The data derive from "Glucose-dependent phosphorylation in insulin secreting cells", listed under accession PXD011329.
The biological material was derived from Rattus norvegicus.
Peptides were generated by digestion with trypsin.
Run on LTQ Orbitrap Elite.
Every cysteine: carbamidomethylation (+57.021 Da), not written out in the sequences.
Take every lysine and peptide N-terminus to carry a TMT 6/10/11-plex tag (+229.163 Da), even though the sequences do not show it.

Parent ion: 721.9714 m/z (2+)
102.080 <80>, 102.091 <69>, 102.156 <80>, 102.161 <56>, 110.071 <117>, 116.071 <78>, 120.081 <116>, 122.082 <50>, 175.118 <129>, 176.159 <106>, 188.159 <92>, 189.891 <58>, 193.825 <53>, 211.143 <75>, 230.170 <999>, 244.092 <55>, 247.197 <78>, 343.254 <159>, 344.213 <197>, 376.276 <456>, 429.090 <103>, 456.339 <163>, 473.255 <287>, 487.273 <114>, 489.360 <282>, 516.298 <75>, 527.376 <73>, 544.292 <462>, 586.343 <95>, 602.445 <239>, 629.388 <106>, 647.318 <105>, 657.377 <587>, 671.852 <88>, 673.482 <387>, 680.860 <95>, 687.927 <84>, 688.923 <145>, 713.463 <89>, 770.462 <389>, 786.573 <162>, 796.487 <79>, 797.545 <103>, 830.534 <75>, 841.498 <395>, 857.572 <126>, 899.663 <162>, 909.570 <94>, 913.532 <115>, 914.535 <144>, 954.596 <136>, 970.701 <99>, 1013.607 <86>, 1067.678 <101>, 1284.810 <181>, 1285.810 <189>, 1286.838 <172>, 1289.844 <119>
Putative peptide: NEALIALLK [0.99]
Modified residues: only the fixed ones
Formula: C61[13C]8H121N13[15N]2O17
Theoretical neutral mass: 1441.9274 Da
Precursor error: +0.6 ppm
Source protein: Plastin 1 (Pls1, A0A0G2QC04)
Residues the ladder does not order: none
Interpreted peaks: 230.170 (intact tag), 657.377 (b4), 544.292 (b3), 376.276 (y1), 841.498 (b6), 770.462 (b5), 673.482 (y4), 473.255 (b2), 489.360 (y2), 602.445 (y3), 344.213 (b1), 786.573 (y5), 1067.678 (b8), 713.463 (parent-NH3++), 516.298 (a3)